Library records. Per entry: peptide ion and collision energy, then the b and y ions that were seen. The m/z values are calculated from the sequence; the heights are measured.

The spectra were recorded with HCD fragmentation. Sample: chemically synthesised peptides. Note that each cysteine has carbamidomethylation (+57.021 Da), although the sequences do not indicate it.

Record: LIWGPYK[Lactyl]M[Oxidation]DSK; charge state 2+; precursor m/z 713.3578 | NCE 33
(147.113 20) "y1"
(227.175 31) "b2"
(234.145 31) "y2"
(470.276 25) "b4"
(478.723 55) "y7++"
(496.207 31) "y4"
(507.234 21) "y8++"
(600.274 21) "y9++"
(696.323 21) "y5"
(859.387 19) "y6"
(956.439 60) "y7"
(1013.461 100) "y8"
(1199.540 43) "y9"

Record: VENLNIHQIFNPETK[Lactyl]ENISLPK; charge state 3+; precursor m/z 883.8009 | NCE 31
(147.113 22) "y1"
(229.118 30) "b2"
(244.166 100) "y2"
(343.161 13) "b3"
(357.250 10) "y3"
(444.282 10) "y4"
(456.245 4) "b4"
(474.749 5) "b8++"
(551.311 10) "y9++"
(557.366 4) "y5"
(570.288 10) "b5"
(604.825 4) "b10++"
(664.359 26) "y11++"
(671.409 12) "y6"
(683.372 10) "b6"
(710.373 1) "b12++"
(774.894 1) "b13++"
(800.451 7) "y7"
(820.431 6) "b7"
(825.418 5) "b14++"
(948.490 12) "b8"
(984.015 6) "y16++"
(1000.567 5) "y8"
(1061.574 13) "b9"
(1097.579 3) "y18++"
(1101.615 28) "y9"
(1103.561 6) "b18++"
(1147.077 2) "b19++"
(1203.619 2) "b20++"
(1208.642 16) "b10"
(1230.658 8) "y10"
(1275.664 1) "y21++"
(1322.685 22) "b11"
(1327.710 23) "y11"
(1441.753 3) "y12"
(1548.781 1) "b13"
(1849.944 2) "b15"

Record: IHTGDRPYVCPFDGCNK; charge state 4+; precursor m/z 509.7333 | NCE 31
(131.081 2) "y2++"
(147.113 26) "y1"
(239.608 1) "y4++"
(251.150 58) "b2"
(261.156 18) "y2"
(297.121 2) "y5++"
(340.677 2) "b6++"
(352.198 12) "b3"
(389.204 4) "b7++"
(400.526 3) "b10+++"
(409.219 1) "b4"
(419.182 12) "y7++"
(421.186 9) "y3"
(470.735 29) "b8++"
(478.208 49) "y4"
(499.197 1) "y8++"
(520.270 71) "b9++"
(524.246 2) "b5"
(548.731 1) "y9++"
(593.235 100) "y5"
(600.285 66) "b10++"
(680.347 2) "b6"
(722.346 2) "b12++"
(740.303 15) "y6"
(837.356 17) "y7"
(893.388 2) "y15++"
(940.464 4) "b8"
(997.387 1) "y8"
(1039.532 6) "b9"
(1199.563 1) "b10"

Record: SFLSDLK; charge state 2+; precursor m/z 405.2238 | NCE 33
(147.113 91) "y1"
(235.108 2) "b2"
(260.197 100) "y2"
(288.174 1) "y5++"
(348.192 50) "b3"
(375.224 9) "y3"
(435.224 12) "b4"
(462.256 47) "y4"
(550.251 12) "b5"

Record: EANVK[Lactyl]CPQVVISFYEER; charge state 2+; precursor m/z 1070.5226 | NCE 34
(175.119 45) "y1"
(201.087 8) "b2"
(304.162 22) "y2"
(315.130 58) "b3"
(414.198 19) "b4"
(433.204 5) "y3"
(596.267 11) "y4"
(614.314 15) "b5"
(743.336 9) "y5"
(830.368 27) "y6"
(943.452 28) "y7"
(1042.520 27) "y8"
(1141.589 7) "y9"
(1366.700 100) "y11"